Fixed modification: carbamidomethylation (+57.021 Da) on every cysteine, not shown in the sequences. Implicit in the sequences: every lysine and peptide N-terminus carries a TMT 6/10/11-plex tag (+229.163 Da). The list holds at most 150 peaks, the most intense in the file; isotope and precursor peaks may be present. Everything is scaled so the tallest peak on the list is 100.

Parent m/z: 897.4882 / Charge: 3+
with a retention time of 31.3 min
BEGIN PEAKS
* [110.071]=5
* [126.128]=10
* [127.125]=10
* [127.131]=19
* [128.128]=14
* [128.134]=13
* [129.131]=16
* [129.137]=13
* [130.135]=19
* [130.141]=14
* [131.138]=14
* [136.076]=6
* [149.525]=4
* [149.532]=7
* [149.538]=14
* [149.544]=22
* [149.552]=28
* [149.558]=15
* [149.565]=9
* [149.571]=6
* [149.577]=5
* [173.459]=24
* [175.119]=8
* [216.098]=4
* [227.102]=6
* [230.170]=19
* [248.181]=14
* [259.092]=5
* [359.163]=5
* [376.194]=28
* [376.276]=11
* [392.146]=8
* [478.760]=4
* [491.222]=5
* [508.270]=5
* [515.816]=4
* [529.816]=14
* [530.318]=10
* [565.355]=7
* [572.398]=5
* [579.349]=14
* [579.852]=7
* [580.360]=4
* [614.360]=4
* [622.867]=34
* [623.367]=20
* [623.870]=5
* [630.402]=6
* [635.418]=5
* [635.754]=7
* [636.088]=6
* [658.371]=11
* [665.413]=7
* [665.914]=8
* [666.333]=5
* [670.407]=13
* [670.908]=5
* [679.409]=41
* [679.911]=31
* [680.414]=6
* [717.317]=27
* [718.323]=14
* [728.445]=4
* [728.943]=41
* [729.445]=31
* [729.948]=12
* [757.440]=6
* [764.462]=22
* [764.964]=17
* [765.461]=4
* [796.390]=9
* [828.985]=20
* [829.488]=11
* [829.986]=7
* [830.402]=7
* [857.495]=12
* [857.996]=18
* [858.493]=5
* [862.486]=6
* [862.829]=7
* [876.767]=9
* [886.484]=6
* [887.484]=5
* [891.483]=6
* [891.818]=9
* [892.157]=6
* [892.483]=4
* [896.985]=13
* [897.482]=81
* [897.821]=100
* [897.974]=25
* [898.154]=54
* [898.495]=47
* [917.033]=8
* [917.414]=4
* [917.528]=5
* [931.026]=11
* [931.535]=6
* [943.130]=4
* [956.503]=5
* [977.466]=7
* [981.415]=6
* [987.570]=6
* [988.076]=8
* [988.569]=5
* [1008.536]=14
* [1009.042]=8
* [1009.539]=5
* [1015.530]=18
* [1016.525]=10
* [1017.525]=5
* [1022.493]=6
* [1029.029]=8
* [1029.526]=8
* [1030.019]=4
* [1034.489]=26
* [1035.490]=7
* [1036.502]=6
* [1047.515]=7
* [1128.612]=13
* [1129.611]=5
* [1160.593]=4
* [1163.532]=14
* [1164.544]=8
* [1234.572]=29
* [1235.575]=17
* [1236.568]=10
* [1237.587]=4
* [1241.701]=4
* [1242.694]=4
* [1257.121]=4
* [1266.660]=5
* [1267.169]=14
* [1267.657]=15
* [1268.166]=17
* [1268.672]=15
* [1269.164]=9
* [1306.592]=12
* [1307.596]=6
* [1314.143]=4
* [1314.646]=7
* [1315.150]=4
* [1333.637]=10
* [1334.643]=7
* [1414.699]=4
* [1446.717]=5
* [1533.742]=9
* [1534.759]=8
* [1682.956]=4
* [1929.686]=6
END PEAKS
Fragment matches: reporter (126.13) | reporter (127.13) | reporter (127.13) | reporter (128.13) | reporter (128.13) | reporter (129.13) | reporter (129.14) | reporter (130.14) | reporter (130.14) | reporter (131.14) | y1 (175.12) | internal PE (227.10) | whole tag (230.17) | y7++ (359.16) | y4 (376.19) | y5 (491.22) | b5++ (529.82) | b5++ iso1 (530.32) | b6++ (579.35) | b6++ iso1 (579.85) | b7-NH3++ (614.36) | b7++ (622.87) | b7++ iso1 (623.37) | b7++ iso2 (623.87) | b8-H2O++ (670.41) | b8-H2O++ iso1 (670.91) | b8++ (679.41) | b8++ iso1 (679.91) | b8++ iso2 (680.41) | y7 (717.32) | y7 iso1 (718.32) | b9++ (728.94) | b9++ iso1 (729.45) | b9++ iso2 (729.95) | b10++ (764.46) | b10++ iso1 (764.96) | b10++ iso2 (765.46) | b11++ (828.99) | b11++ iso1 (829.49) | b11++ iso2 (829.99) | y8 (830.40) | b12++ (857.50) | b12++ iso1 (858.00) | b12++ iso2 (858.49) | p-H2O+++ (891.48) | p-H2O+++ iso1 (891.82) | p-H2O+++ iso2 (892.16) | p-H2O+++ iso3 (892.48) | p+++ (897.48) | p+++ iso1 (897.82) | p+++ iso2 (898.15) | p+++ iso3 (898.50) | b13++ (931.03) | b13++ iso1 (931.54) | y9 (977.47) | b14++ (987.57) | b14++ iso1 (988.08) | y10 (1034.49) | y10 iso1 (1035.49) | y11 (1163.53) | y11 iso1 (1164.54) | y12 (1234.57) | y12 iso1 (1235.58) | y12 iso2 (1236.57) | y13 (1333.64) | y13 iso1 (1334.64) | y14 (1446.72) | y15 (1533.74)
First choice: EVKNEVSLVAEGFLPEDGSGR
ID confidence: secure
PTMs: only the fixed ones | Formula: C112[13C]8H194N28[15N]2O39 | Monoisotopic mass: 2689.4329 Da | Precursor mass error: +3.7 ppm | Cleavages seen: 13 of 20 | Protein match: Elongator complex protein 1 (ELP1, O95163) | Protein's organism: Homo sapiens | Observed mass: 2689.443 Da

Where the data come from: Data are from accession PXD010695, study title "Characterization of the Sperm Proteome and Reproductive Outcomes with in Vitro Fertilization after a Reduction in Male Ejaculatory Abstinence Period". The analysed material came from Homo sapiens. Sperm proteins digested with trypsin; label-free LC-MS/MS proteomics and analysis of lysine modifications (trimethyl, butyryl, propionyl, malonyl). Recorded for this sample: material: sperm from semen; clinical group: normal. Cleavage enzyme: trypsin. Measured on Orbitrap Fusion (HCD).